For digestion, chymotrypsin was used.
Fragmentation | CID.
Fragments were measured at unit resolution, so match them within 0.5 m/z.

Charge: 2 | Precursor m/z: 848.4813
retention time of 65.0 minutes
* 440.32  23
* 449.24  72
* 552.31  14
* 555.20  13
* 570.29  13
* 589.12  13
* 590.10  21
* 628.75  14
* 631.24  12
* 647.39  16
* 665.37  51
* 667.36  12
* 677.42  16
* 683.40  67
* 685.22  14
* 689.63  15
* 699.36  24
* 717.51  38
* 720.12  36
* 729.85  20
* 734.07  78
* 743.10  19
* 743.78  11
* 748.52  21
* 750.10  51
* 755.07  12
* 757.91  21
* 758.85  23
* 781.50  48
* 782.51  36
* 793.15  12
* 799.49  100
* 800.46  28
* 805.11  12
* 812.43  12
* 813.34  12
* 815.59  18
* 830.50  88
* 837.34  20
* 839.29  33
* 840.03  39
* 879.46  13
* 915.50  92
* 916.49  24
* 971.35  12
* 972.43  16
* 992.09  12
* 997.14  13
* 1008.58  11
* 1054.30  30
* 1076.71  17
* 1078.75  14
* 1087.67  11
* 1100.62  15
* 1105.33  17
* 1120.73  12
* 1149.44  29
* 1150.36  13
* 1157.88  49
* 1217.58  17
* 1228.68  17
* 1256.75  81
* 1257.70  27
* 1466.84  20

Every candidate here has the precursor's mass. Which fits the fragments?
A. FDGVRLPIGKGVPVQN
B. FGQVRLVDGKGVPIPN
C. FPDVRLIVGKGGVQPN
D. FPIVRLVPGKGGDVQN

Pick B, FGQVRLVDGKGVPIPN. Compare the matched b and y ions: 3 for A, 15 for B, 5 for C and 3 for D.

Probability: 99%
Peak annotations:
| m/z | ion |
|---|---|
| 440.32 | y4 |
| 570.29 | b5-H2O |
| 683.40 | b6-H2O |
| 734.07 | b14++ |
| 781.50 | y8 |
| 800.46 | b7 |
| 839.29 | precursor-H2O++ |
| 879.46 | y9-NH3 |
| 915.50 | b8 |
| 916.49 | b8 13C |
| 972.43 | b9 |
| 1100.62 | b10 |
| 1256.75 | b12 |
| 1257.70 | b12 13C |
| 1466.84 | b14 |